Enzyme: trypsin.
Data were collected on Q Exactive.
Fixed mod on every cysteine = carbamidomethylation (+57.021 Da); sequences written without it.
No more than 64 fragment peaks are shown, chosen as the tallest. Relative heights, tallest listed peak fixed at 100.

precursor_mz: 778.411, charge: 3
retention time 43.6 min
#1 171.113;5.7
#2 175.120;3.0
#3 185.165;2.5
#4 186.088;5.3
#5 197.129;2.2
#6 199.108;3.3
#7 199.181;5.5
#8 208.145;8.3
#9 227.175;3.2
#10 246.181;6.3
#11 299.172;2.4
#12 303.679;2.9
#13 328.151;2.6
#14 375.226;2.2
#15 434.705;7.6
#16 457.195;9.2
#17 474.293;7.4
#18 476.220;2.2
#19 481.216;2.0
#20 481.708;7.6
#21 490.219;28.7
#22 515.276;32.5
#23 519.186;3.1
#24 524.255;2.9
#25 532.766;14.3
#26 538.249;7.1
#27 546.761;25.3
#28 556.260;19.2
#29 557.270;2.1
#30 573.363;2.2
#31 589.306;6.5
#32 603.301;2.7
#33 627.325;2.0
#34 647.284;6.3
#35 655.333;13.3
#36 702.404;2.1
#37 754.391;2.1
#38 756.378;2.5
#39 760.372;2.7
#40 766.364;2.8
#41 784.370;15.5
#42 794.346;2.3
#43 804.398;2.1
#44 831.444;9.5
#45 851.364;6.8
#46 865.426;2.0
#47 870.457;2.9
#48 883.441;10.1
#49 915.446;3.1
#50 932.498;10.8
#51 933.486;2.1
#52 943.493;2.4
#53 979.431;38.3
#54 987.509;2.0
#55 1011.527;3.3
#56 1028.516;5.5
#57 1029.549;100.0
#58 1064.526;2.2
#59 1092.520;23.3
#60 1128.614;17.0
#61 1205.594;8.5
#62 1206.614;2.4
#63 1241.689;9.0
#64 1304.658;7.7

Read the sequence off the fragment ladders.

Precursor m/z 778.411 at 3+ works out to 2332.211 Da neutral mass.

The y ions, taken from the C-terminus, build up from water plus a proton (19.018):
y2 246.181: +227.163 = possibly K + V
y3 375.226: +129.045 = E
y4 474.293: +99.067 = V
y5 573.363: +99.070 = V
y6 702.404: +129.041 = E
y7 831.444: +129.040 = E
y8 932.498: +101.054 = T
y9 1029.549: +97.051 = P
y10 1128.614: +99.065 = V
y11 1241.689: +113.075 = L/I
From the last y ion up to MH+: 1091.53 = a stretch of undetermined residues

b ladder, read from the N-terminal end, beginning with a proton (1.007):
b(n) 519.186: +518.179 = a stretch of undetermined residues
b(n) 647.284: +128.098 = K
b(n) 794.346: +147.062 = F
b(n) 851.364: +57.018 = G
b(n) 979.431: +128.067 = Q
b(n) 1092.520: +113.089 = L/I
b(n) 1205.594: +113.074 = L/I
b(n) 1304.658: +99.064 = V

Sequence with mass gaps: [gap 518.179]KFGQLLVPTEEVVE[gap 227.163]. L is written for L/I.

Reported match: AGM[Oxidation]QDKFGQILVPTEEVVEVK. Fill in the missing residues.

AGM[Oxidation]QD weighs 518.179, for the gap of 518.179.
VK weighs 227.163, for the gap of 227.163.
The peptide's calculated mass is 2332.198 Da.

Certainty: confident
Interpreted peaks:
m/z 171.113: PT-28 internal
m/z 186.088: GQ internal
m/z 197.129: VP internal
m/z 199.108: PT internal
m/z 199.181: IL-28 internal
m/z 227.175: IL internal
m/z 246.181: y(2)
m/z 299.172: GQI internal
m/z 328.151: PTE internal
m/z 375.226: y(3)
m/z 457.195: PTEE internal
m/z 474.293: y(4)
m/z 481.216: b(9)-18(2+)
m/z 481.708: b(9)-17(2+)
m/z 490.219: b(9)(2+)
m/z 515.276: y(9)(2+)
m/z 519.186: b(5)
m/z 538.249: b(10)-17(2+)
m/z 546.761: b(10)(2+)
m/z 556.260: PTEEV internal
m/z 573.363: y(5)
m/z 603.301: b(11)(2+)
m/z 647.284: b(6)
m/z 655.333: PTEEVV internal
m/z 702.404: y(6)
m/z 794.346: b(7)
m/z 831.444: y(7)
m/z 851.364: b(8)
m/z 932.498: y(8)
m/z 979.431: b(9)
m/z 1011.527: y(9)-18
m/z 1028.516: b(10)-64
m/z 1029.549: y(9)
m/z 1064.526: a(10)
m/z 1092.520: b(10)
m/z 1128.614: y(10)
m/z 1205.594: b(11)
m/z 1241.689: y(11)
m/z 1304.658: b(12)